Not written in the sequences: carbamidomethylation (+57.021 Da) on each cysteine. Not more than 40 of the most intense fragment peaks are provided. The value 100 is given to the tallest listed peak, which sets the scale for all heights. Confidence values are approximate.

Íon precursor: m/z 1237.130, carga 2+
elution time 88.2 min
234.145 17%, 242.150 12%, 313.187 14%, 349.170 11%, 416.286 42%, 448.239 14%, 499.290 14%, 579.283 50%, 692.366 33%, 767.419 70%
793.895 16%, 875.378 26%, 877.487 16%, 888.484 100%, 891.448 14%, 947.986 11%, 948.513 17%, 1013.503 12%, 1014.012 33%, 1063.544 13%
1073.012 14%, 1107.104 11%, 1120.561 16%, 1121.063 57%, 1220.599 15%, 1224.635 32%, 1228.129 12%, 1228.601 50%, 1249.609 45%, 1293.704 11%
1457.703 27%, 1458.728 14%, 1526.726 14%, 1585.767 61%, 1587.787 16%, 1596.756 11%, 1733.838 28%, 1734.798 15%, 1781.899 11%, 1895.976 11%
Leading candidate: SVLQALQHAEGDAHQPVIMVDSK
Certainty: very strong
Modified residues: none; Matched intensity: 62%; Bond coverage: 12 of 22; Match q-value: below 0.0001; Protein: Asparagine--tRNA ligase, cytoplasmic (NEMVEDRAFT_v1g184858, A7S2H8); Residues: 45-67; Precursor neutral mass: 2472.245 Da
Annotation:
ion	m/z
y2	234.145
y3	349.170
y4	448.239
y5	579.283
y6	692.366
y8	888.484
y11	1224.635
y15	1596.756
y16	1733.838
b5	499.290
b8	877.487
b9	948.513
b12	1249.609
b14	1457.703
b15	1585.767
b17	1781.899
b17^2+	891.448
b18^2+	947.986
b19^2+	1013.503
b21^2+	1120.561
parent-H2O^2+	1228.129
parent-NH3^2+	1228.601
LQ internal	242.150
LQA internal	313.187

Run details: Species sampled: Nematostella vectensis. Digest: trypsin. Note that the data were acquired on Q Exactive with HCD fragmentation.